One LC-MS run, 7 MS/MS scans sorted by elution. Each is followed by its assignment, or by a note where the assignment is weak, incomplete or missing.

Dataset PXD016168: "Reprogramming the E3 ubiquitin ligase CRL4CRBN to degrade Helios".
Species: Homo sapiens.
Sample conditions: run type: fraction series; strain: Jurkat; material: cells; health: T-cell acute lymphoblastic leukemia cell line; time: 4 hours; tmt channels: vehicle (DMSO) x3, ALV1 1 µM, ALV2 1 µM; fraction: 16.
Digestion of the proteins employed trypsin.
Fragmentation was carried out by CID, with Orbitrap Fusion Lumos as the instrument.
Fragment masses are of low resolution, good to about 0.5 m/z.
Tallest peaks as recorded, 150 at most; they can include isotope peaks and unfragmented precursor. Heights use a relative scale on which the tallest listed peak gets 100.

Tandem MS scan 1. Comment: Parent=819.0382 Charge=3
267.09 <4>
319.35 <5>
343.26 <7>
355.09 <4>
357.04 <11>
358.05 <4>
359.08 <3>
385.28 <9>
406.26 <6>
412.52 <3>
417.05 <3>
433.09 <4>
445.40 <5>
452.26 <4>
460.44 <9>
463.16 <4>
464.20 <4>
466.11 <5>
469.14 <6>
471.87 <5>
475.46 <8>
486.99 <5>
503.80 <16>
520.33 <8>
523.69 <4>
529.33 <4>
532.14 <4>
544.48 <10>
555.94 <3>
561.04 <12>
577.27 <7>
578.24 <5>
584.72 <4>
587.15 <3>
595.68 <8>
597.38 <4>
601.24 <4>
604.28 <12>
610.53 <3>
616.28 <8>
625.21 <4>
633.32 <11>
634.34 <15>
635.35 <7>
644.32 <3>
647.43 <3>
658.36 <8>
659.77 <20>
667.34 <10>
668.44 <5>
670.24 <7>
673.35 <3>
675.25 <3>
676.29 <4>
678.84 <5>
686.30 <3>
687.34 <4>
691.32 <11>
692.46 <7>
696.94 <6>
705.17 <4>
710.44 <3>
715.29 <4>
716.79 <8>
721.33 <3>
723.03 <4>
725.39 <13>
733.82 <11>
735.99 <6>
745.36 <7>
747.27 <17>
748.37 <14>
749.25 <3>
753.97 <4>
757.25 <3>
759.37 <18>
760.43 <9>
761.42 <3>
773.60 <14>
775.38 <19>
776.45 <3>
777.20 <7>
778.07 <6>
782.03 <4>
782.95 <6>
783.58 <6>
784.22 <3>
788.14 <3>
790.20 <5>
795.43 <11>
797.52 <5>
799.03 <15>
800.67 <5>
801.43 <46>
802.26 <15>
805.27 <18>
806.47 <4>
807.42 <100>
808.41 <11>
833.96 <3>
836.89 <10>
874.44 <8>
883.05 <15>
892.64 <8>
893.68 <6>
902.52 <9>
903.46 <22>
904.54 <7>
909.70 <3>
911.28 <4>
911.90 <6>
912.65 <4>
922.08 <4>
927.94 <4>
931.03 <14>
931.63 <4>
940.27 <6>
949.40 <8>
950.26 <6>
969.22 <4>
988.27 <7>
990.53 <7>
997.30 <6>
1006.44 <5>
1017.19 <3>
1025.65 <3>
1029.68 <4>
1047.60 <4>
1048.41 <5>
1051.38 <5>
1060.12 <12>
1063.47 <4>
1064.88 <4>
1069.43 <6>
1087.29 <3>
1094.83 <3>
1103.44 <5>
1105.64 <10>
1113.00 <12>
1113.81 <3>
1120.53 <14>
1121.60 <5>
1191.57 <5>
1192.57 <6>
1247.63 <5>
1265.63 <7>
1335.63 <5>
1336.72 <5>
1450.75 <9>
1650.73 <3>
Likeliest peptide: (tmt)-LSGGGGTGSSGGSGSGGGGSGGGGGGGSSGR - very strong
Precursor mass error: +0.4 ppm
Intensity explained: 35%
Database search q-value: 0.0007
Taxon: Homo sapiens
Identified fragments: 343.26 (b1); 406.26 (y4); 463.16 (y5); 475.46 (y13^2); 503.80 (y14^2); 520.33 (y6); 544.48 (b4); 561.04 (y16^2); 577.27 (y7); 604.28 (y17^2); 616.28 (y8-H2O); 634.34 (y8); 635.35 (y8 isotope); 658.36 (b6); 667.34 (y19-H2O^2); 673.35 (y9-H2O); 676.29 (y19^2); 691.32 (y9); 725.39 (b17^2); 748.37 (y10); 749.25 (y10 isotope); 759.37 (b7); 760.43 (b7 isotope); 773.60 (b19-H2O^2); 805.27 (y11); 806.47 (y11 isotope); 883.05 (b22^2); 902.52 (b23-H2O^2); 903.46 (b9); 904.54 (b9 isotope); 927.94 (y26^2); 931.03 (b24-H2O^2); 949.40 (y13); 990.53 (b10); 1006.44 (y14); 1047.60 (b11); 1060.12 (b28-H2O^2); 1063.47 (y15); 1120.53 (y16); 1121.60 (y16 isotope); 1191.57 (b13); 1335.63 (b15); 1336.72 (b15 isotope); 1650.73 (b20)

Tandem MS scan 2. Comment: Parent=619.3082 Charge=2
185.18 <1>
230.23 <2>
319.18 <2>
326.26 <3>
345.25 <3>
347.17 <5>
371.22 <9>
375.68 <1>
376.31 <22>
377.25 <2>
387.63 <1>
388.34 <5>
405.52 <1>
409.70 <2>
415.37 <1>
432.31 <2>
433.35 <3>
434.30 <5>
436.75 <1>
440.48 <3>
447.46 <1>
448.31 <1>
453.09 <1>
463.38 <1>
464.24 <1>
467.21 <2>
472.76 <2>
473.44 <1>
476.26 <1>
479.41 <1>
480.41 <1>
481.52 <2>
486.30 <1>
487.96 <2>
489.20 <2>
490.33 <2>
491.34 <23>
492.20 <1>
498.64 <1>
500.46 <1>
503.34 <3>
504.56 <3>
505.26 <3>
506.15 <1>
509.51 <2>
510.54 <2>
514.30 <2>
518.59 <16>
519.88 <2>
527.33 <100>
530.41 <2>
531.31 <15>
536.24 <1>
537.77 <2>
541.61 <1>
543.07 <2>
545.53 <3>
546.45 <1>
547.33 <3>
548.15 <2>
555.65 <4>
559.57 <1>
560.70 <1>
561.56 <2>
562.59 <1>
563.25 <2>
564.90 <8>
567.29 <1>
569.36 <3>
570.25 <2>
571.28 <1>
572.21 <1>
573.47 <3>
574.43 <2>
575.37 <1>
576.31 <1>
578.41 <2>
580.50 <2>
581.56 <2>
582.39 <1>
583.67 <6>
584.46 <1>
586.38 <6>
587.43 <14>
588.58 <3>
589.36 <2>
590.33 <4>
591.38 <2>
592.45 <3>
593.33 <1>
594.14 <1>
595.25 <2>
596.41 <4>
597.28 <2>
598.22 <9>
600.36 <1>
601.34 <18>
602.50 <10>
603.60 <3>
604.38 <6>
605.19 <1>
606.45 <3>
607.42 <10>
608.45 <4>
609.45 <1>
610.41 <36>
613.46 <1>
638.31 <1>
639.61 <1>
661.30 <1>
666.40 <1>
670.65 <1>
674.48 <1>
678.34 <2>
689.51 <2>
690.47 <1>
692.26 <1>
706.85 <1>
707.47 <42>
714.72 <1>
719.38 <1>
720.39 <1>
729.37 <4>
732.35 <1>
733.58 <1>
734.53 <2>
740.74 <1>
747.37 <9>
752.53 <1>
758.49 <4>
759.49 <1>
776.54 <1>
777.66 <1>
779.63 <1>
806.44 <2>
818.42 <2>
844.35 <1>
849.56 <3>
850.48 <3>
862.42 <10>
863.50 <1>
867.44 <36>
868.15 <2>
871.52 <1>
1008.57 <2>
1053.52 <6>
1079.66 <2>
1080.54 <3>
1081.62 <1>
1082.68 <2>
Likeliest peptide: ALWC(cam)SEDK(tmt) - very strong
Precursor mass error: +0.6 ppm
Intensity explained: 51%
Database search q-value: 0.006
Taxon: Homo sapiens
Identified fragments: 371.22 (b3); 376.31 (y1); 377.25 (y1 isotope); 434.30 (y5^2); 491.34 (y2); 492.20 (y2 isotope); 527.33 (y6^2); 531.31 (b4); 590.33 (a5); 610.41 (precursor-H2O^2); 707.47 (y4); 729.37 (b6-H2O); 747.37 (b6); 850.48 (y5-NH3); 862.42 (b7); 863.50 (b7 isotope); 867.44 (y5); 1053.52 (y6)

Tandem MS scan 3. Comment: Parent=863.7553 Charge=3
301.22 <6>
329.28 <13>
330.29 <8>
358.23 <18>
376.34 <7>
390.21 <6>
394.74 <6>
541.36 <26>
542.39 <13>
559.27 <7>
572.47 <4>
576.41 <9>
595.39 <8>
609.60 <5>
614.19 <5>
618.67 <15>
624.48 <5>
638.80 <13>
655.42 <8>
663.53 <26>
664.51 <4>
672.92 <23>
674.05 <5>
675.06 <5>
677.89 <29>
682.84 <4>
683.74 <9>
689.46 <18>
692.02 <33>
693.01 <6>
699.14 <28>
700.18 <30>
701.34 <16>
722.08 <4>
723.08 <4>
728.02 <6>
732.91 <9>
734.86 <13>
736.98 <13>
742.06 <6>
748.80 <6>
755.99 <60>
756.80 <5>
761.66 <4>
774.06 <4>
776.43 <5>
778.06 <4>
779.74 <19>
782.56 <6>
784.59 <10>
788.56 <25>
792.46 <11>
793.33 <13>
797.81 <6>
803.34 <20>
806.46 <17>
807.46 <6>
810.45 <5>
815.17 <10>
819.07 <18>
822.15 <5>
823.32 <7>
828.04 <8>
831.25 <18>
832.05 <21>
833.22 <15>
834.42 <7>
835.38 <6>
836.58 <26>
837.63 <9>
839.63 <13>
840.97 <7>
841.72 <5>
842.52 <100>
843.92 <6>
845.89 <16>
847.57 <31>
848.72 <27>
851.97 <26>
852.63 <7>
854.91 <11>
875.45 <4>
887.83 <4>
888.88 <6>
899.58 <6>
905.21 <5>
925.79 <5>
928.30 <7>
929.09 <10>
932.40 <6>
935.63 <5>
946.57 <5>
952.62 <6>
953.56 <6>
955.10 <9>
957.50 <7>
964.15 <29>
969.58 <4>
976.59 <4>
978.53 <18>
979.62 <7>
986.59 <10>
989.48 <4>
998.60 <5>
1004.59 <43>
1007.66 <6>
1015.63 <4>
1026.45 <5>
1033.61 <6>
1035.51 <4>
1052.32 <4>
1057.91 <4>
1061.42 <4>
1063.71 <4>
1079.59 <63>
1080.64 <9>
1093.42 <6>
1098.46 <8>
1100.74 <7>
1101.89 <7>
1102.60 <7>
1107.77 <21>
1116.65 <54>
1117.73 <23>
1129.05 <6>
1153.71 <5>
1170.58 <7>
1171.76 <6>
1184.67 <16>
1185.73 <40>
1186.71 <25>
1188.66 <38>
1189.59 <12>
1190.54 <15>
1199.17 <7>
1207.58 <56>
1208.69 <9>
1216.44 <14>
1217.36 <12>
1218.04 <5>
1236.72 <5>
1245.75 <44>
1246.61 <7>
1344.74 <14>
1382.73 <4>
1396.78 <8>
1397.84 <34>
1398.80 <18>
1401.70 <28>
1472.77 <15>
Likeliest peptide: (tmt)-QPYAVSELAGHQTS(fo)AESWGTGR - strong
Precursor mass error: -0.7 ppm
Intensity explained: 41%
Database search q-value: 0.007
Taxon: Homo sapiens
Identified fragments: 358.23 (b1); 390.21 (y4); 576.41 (y5); 663.53 (y6); 664.51 (y6 isotope); 672.92 (y12^2); 689.46 (b4); 692.02 (b11^2); 736.98 (y14^2); 755.99 (b12^2); 784.59 (y15-H2O^2); 788.56 (b5); 792.46 (y7); 793.33 (y15^2); 806.46 (b13^2); 847.57 (a6); 899.58 (b15^2); 955.10 (b16-H2O^2); 964.15 (b16^2); 978.53 (y9); 979.62 (y9 isotope); 986.59 (y19^2 or b7-H2O); 1004.59 (b7); 1007.66 (b17^2); 1079.59 (y10); 1080.64 (y10 isotope); 1107.77 (y21-H2O^2); 1116.65 (y21^2); 1188.66 (b9); 1189.59 (b9 isotope); 1190.54 (y11-NH3); 1207.58 (y11); 1208.69 (y11 isotope); 1245.75 (b10); 1246.61 (b10 isotope); 1344.74 (y12); 1382.73 (b11); 1401.70 (y13); 1472.77 (y14)

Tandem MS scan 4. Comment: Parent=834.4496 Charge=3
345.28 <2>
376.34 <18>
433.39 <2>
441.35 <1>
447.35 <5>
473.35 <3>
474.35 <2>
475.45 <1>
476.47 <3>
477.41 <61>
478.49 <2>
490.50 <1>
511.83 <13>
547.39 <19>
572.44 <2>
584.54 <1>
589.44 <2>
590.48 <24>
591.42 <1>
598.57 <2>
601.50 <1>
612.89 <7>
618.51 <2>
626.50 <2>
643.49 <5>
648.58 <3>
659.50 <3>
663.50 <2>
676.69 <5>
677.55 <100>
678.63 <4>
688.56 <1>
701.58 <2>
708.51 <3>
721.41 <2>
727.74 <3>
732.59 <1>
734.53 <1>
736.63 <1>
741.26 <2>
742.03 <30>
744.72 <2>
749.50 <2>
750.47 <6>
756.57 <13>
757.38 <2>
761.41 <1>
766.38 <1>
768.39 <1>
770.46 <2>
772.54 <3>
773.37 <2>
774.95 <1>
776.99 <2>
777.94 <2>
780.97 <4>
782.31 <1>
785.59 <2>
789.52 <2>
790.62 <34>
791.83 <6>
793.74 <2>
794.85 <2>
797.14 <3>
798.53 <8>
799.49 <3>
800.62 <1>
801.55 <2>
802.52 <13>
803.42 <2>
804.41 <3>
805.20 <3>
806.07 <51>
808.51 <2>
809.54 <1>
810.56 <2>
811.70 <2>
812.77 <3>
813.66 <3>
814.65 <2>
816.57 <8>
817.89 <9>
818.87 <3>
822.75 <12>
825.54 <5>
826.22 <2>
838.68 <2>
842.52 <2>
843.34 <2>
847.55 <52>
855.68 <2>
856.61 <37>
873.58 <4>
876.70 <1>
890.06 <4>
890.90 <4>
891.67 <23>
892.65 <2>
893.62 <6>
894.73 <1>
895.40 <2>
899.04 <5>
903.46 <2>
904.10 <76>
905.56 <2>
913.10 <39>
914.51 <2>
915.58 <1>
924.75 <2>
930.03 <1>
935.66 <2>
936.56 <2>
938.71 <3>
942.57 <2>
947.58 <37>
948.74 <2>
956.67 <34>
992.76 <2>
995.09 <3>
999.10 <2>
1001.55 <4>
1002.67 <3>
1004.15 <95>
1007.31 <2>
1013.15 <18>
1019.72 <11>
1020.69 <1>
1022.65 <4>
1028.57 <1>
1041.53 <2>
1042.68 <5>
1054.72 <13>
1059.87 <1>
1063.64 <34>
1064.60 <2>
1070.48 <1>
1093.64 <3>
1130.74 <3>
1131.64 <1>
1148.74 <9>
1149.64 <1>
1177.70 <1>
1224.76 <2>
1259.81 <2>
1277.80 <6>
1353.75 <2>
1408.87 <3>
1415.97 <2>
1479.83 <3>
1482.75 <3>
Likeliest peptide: (tmt)-DQVAIHEAMEQ(deam)QTISITK(tmt) - very strong
Precursor mass error: +0.8 ppm
Intensity explained: 77%
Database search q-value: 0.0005
Taxon: Homo sapiens
Identified fragments: 376.34 (y1); 447.35 (b6^2); 473.35 (b2); 477.41 (y2); 478.49 (y2 isotope); 511.83 (b7^2); 547.39 (b8^2); 590.48 (y3); 591.42 (y3 isotope); 612.89 (b9^2); 643.49 (b4); 659.50 (y4-H2O); 677.55 (y4); 678.63 (y4 isotope); 742.03 (b11^2); 756.57 (b5); 757.38 (b5 isotope); 790.62 (y5); 806.07 (b12^2); 847.55 (b13-H2O^2); 856.61 (b13^2); 891.67 (y6); 892.65 (y6 isotope); 893.62 (b6); 894.73 (b6 isotope); 904.10 (b14-H2O^2); 913.10 (b14^2); 947.58 (b15-H2O^2); 956.67 (b15^2); 1004.15 (b16-H2O^2); 1013.15 (b16^2); 1019.72 (y7); 1020.69 (y7 isotope); 1022.65 (b7); 1054.72 (b17-H2O^2); 1063.64 (b17^2); 1093.64 (b8); 1130.74 (y8-H2O); 1131.64 (y8-H2O isotope); 1148.74 (y8); 1149.64 (y8 isotope); 1224.76 (b9); 1277.80 (y9); 1353.75 (b10); 1408.87 (y10); 1479.83 (y11); 1482.75 (b11)

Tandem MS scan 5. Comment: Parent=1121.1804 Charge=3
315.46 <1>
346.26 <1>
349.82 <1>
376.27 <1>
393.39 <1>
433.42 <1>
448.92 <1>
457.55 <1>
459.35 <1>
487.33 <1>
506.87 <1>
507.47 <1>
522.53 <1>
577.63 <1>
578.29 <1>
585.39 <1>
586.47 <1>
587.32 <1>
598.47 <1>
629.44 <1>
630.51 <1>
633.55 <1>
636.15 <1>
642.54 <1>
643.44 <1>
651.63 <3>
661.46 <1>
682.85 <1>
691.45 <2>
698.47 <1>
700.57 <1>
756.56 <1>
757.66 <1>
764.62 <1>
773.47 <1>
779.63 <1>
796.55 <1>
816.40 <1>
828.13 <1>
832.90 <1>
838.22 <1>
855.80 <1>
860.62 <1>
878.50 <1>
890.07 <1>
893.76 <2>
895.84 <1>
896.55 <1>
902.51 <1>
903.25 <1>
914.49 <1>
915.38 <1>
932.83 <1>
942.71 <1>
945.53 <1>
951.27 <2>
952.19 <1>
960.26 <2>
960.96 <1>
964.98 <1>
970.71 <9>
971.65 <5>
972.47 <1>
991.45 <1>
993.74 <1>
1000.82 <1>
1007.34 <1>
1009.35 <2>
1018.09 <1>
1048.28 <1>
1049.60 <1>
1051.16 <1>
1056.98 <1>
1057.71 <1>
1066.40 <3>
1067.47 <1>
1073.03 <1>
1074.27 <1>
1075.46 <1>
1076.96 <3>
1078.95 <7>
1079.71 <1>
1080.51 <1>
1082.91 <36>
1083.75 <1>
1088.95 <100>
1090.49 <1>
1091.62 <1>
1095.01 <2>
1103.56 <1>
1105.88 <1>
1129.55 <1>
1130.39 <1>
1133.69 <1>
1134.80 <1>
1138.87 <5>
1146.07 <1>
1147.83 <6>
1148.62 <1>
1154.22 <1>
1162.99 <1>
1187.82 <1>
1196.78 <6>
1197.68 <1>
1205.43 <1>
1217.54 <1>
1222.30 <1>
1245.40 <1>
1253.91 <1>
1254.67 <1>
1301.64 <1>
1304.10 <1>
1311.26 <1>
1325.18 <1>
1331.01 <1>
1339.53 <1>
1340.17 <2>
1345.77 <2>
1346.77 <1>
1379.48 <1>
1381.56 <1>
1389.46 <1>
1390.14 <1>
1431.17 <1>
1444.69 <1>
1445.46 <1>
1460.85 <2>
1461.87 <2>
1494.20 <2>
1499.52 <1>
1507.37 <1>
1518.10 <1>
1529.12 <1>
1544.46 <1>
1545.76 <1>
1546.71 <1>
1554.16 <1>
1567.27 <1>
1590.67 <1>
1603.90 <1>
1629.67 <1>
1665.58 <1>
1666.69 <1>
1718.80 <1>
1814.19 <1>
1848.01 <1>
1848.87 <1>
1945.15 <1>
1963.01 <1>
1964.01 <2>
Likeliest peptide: (tmt)-GSLVGLVDYPDDEEEDEEEESS(ph)PRK(tmt) - moderate; alternatively (tmt)-GSLVGLVDYPDDEEEDEEEES(ph)SPRK(tmt) - very weak
Identified fragments under the best match: 651.63 (y9-H3PO4^2); 970.71 (b8); 971.65 (b8 isotope); 1009.35 (y14^2); 1088.95 (precursor-H3PO4^3); 1147.83 (y17-H3PO4^2); 1196.78 (y17^2); 1460.85 (b12); 1461.87 (b12 isotope)

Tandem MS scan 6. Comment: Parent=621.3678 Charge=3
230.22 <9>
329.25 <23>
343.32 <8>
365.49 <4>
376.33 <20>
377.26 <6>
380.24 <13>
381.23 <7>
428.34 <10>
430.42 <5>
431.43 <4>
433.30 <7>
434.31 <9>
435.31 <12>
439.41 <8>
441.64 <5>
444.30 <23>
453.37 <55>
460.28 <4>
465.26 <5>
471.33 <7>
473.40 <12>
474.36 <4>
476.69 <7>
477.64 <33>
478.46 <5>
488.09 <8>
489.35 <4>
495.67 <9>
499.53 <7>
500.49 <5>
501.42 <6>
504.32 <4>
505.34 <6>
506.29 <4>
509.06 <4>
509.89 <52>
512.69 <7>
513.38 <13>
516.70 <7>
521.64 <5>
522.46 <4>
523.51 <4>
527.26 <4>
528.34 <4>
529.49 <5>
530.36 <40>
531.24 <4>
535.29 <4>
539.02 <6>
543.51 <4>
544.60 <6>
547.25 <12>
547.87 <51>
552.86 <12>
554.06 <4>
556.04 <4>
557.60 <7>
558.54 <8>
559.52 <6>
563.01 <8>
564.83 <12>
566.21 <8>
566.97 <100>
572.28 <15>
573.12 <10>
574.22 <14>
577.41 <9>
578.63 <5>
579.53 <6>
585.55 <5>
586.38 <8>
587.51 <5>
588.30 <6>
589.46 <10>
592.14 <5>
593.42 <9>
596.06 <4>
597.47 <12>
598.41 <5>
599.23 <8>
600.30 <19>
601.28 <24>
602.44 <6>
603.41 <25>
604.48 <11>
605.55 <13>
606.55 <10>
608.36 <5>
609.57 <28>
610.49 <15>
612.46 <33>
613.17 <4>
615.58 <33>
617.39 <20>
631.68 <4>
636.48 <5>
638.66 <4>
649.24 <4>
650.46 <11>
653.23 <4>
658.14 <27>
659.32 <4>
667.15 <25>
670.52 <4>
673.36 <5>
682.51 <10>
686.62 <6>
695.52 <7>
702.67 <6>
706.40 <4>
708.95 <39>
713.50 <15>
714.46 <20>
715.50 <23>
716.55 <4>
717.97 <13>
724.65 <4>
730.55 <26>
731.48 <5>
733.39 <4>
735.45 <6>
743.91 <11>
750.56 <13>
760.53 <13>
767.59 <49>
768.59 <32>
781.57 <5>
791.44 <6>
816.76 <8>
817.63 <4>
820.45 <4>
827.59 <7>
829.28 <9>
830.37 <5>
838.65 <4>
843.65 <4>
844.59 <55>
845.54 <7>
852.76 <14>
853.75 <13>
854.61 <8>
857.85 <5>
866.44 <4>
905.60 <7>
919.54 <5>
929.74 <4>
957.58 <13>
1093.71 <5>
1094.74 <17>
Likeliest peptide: (tmt)-LPNLTHLNLSGN(-nh3)K(tmt) - moderate
Identified fragments: 343.32 (b1); 376.33 (y1); 377.26 (y1 isotope); 453.37 (b6^2); 473.40 (y2); 474.36 (y2 isotope); 509.89 (b7^2); 513.38 (y3-NH3); 530.36 (y3); 531.24 (y3 isotope); 547.87 (y8^2); 566.97 (b8^2); 615.58 (precursor-H2O^3); 617.39 (y4); 650.46 (b4-NH3); 667.15 (b10^2); 730.55 (y5); 731.48 (y5 isotope); 743.91 (b12^2); 750.56 (b5-H2O); 760.53 (y12^2); 844.59 (y6); 845.54 (y6 isotope); 905.60 (b6); 957.58 (y7); 1094.74 (y8)

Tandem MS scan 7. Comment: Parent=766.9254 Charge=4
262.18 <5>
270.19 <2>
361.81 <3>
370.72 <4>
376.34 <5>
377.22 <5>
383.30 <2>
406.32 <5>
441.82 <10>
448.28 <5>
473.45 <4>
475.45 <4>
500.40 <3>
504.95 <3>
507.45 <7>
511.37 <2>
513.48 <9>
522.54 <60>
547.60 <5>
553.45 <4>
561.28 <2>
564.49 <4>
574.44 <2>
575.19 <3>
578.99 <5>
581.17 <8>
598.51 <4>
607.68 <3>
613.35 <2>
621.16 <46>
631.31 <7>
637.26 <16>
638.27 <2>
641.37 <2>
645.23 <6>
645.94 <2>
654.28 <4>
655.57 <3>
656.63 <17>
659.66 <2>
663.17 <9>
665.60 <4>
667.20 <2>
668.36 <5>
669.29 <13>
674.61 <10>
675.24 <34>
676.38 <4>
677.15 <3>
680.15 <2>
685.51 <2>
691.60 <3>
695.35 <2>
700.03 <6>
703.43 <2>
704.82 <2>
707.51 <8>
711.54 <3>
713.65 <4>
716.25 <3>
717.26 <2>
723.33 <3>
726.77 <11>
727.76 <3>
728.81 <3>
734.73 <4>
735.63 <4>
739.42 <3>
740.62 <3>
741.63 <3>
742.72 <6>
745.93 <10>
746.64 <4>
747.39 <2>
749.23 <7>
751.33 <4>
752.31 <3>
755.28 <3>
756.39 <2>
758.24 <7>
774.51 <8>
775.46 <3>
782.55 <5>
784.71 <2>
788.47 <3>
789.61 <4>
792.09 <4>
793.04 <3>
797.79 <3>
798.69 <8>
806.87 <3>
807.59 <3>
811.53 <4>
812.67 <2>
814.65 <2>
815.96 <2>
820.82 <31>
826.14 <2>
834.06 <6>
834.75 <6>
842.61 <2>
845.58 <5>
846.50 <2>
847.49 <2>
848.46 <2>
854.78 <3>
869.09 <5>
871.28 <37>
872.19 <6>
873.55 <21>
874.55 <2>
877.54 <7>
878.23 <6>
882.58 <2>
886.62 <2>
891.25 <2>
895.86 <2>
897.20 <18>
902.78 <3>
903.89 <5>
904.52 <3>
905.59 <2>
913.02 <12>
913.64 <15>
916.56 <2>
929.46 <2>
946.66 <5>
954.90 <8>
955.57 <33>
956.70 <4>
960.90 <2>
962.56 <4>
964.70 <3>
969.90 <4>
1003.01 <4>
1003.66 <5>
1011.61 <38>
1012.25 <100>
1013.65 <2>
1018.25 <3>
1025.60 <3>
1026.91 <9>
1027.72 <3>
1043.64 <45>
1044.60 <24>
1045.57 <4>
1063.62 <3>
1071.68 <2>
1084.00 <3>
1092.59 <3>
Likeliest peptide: (tmt)-IPAASAAAMNLASAR(me)TPAIPTAVNLADSR - strong
Precursor mass error: +0.8 ppm
Intensity explained: 33%
Taxon: Homo sapiens
Identified fragments: 441.82 (b8^2); 522.54 (y10^2); 561.28 (y5); 663.17 (y13^2); 669.29 (b5); 675.24 (y6); 676.38 (y6 isotope); 726.77 (b14-H2O^2 or b14-NH3^2); 774.51 (y7); 775.46 (y7 isotope); 798.69 (y15^2); 820.82 (b15^2); 871.28 (b16^2); 913.02 (y18^2); 1011.61 (b19^2); 1026.91 (y20^2); 1043.64 (y10); 1044.60 (y10 isotope)